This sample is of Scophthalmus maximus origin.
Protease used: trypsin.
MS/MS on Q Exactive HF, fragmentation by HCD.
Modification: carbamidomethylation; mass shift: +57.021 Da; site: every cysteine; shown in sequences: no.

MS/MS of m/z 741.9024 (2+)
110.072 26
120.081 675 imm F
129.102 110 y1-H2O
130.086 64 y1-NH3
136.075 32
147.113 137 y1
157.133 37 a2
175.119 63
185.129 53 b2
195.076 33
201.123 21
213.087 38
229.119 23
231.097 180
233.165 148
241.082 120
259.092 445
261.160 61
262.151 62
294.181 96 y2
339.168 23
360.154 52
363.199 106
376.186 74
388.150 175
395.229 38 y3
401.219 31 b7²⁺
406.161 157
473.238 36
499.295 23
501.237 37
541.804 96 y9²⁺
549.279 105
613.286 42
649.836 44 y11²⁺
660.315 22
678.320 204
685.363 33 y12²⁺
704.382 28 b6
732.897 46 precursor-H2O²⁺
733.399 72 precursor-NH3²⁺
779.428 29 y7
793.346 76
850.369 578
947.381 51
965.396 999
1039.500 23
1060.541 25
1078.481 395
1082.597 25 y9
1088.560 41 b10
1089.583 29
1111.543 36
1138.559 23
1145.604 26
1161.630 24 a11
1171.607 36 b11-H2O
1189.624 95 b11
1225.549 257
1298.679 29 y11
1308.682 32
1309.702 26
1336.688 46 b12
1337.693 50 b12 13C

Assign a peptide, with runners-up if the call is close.
LATDFRPSSLTFK (confidence 95%)

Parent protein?
Ig-like domain-containing protein (A0A8D3AFP3), residues 161 to 173; it is shared, with other genes numbering 2.

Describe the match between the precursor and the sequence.
The m/z should be 741.9012 in theory, so the error is +1.6 ppm.